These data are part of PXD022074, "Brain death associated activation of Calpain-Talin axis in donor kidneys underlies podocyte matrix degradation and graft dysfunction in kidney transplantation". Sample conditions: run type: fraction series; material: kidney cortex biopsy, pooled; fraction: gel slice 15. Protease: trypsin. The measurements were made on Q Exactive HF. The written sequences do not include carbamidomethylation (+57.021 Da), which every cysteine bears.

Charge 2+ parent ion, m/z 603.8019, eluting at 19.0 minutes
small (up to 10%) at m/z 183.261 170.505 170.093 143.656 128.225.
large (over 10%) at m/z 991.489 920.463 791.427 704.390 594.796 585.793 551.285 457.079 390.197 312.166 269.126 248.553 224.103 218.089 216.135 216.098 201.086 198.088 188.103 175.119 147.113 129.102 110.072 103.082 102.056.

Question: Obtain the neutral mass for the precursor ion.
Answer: With 1.00728 as the proton mass, (m/z − 1.00728) × 2 = 1205.589 Da.

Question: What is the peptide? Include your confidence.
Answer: QSAESVSKGGEK [firm, 99%]

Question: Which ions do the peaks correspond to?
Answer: immonium E at 102.056 | y1-18 at 129.102 | y1 at 147.113 | a2 at 188.103 | b2-18 at 198.088 | int(AE) at 201.086 | b2 at 216.098 | int(SK) at 216.135 | b3-18 at 269.126 | y4 at 390.197 | precursor-18^2 at 594.796 | y7 at 704.390 | y8 at 791.427 | y9 at 920.463 | y10 at 991.489

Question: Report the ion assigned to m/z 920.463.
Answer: m/z 920.463, ion y9, the last 9 residues (ESVSKGGEK), charge 1+.